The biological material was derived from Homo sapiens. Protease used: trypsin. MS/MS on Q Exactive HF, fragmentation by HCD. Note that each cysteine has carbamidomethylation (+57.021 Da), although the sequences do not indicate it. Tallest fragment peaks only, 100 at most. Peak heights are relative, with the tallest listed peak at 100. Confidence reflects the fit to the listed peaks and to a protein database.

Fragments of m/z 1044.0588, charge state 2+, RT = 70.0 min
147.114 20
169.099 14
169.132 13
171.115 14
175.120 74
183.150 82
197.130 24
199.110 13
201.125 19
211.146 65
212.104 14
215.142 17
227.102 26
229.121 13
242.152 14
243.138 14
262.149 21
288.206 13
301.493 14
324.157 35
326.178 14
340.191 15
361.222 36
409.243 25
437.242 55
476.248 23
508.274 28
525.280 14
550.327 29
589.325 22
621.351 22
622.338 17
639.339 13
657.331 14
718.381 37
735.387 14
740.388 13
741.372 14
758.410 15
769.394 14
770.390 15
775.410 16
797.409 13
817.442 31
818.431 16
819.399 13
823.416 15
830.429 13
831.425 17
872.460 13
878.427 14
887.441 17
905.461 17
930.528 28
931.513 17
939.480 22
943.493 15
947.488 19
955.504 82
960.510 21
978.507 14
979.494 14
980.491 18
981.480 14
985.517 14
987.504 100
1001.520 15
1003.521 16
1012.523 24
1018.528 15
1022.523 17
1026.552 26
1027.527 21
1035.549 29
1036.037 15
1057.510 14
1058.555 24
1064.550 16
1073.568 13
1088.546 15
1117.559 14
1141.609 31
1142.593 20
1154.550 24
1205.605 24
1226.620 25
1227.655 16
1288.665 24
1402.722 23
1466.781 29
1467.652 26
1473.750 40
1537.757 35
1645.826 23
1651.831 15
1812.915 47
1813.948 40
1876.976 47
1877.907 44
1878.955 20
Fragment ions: 175.12 (y1 +R), 262.15 (y2 +S), 361.22 (y3 +V), 476.25 (y4 +D), 589.33 (y5 +L), 718.38 (y6 +E), 817.44 (y7 +V), 930.53 (y8 +L), 1205.61 (y10 +M[Oxidation]Q), 1537.76 (y13 +ANF), 769.39 (y13^2), 1876.98 (y16 +PEI), 987.50 (y17^2 +P), 211.15 (b2 +LP), 437.24 (b4 +PE), 550.33 (b5 +I), 621.35 (b6 +A), 955.50 (y17-CH4SO^2), 978.51 (y17-H2O^2), 183.15 (a2), 409.24 (a4), 1035.55 (p-NH3^2), 324.16 (internal-PPE), 508.27 (internal-PPEIA)
Call: LPPEIANFM[Oxidation]QLVELDVSR
Assignment confidence: firm
Chemical formula: C93H151N23O29S
Monoisotopic mass: 2086.0769 Da
Share of listed intensity explained: 40%
Organism: Homo sapiens